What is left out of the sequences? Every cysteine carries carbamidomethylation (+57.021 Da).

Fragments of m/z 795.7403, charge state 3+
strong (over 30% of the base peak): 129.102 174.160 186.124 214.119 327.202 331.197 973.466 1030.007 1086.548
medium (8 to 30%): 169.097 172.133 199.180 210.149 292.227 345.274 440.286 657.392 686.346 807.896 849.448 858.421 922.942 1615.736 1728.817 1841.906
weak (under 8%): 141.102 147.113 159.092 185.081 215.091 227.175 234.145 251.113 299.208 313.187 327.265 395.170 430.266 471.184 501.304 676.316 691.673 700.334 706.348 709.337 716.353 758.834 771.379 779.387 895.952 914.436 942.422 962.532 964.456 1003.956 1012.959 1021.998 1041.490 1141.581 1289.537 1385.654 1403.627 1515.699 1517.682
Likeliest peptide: NVLITETGWPSRGDSN(+0.98)GVAVPSK
Assignment confidence: very likely
PTMs: deamidation on N16
Theoretical neutral mass: 2384.1972 Da
Precursor error: +0.8 ppm
Cleavages seen: 14 of 22
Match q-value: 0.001
Protein: Cell surface mannoprotein MP65 (MP65, Q59XX2)
Residues: 311-333
Species: Candida albicans
Measured neutral mass: 2384.199 Da
Residues whose order the peaks leave open: N1-V2, P10-N16, G17-V18
Explained peaks: {"147.113": "y1", "234.145": "y2", "331.197": "y3", "430.266": "y4", "501.304": "y5", "657.392": "y7", "686.346": "y14++", "779.387": "y15++", "807.896": "y16++", "858.421": "y17++", "922.942": "y18++", "973.466": "y19++", "1030.007": "y20++", "1086.548": "y21++", "214.119": "b2", "327.202": "b3", "440.286": "b4", "1728.817": "b16", "129.102": "y1-H2O", "313.187": "y3-H2O", "914.436": "y18-NH3++", "964.456": "y19-H2O++", "186.124": "a2", "299.208": "a3", "199.180": "internal LI-CO", "227.175": "internal LI", "159.092": "immonium W"}

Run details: This sample is of Candida albicans origin. Biofilm EVs (20 µg protein) lysed in SDS with sonication, TCA precipitated, SP3 bead cleanup, DTT/IAA, Trypsin/Lys-C digestion; nanoLC (PepMap C18) coupled to Q Exactive, data-dependent MS/MS, Mascot search against Swiss-Prot Fungi. Sample conditions: strain: SC5314; material: biofilm-derived extracellular vesicles; medium: RPMI 1640 with HEPES; time: 48 h biofilm growth. The protease used was trypsin. Analysis was carried out on Q Exactive HF.